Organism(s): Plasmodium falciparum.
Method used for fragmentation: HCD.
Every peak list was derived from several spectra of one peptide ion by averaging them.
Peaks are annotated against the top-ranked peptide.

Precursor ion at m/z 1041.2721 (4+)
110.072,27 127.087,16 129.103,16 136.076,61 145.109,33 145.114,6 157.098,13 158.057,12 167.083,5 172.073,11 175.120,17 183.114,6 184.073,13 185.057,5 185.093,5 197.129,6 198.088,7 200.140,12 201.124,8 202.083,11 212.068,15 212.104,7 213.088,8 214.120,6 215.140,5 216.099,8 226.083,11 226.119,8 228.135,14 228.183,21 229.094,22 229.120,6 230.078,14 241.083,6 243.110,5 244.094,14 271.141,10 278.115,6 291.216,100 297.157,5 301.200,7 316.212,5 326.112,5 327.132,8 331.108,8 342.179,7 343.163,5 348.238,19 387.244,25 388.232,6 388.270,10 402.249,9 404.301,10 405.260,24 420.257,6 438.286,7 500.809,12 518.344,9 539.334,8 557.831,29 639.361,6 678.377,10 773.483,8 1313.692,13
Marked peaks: {"291.216": "y1", "405.260": "y2", "518.344": "y3", "678.377": "y4", "773.483": "b4", "387.244": "b4++", "500.809": "b6++", "557.831": "b7++", "639.361": "b8++", "388.232": "y2-NH3", "342.179": "int(INN)", "343.163": "int(DIN)", "136.076": "imm(Y)", "145.109": "cleaved tag"}
Top hit: [iTRAQ4plex]-QK[iTRAQ4plex]IDINNYYNDQNMNDLIK[iTRAQ4plex]EENDNIC[Carbamidomethyl]LNK[iTRAQ4plex] [highly likely]
PTMs: an iTRAQ 4-plex tag on the N-terminus, an iTRAQ 4-plex tag on K2, an iTRAQ 4-plex tag on K19, carbamidomethylation on C26 and an iTRAQ 4-plex tag on K29 | Residues whose order the peaks leave open: Q1-D4, I5-N6, Y9-I25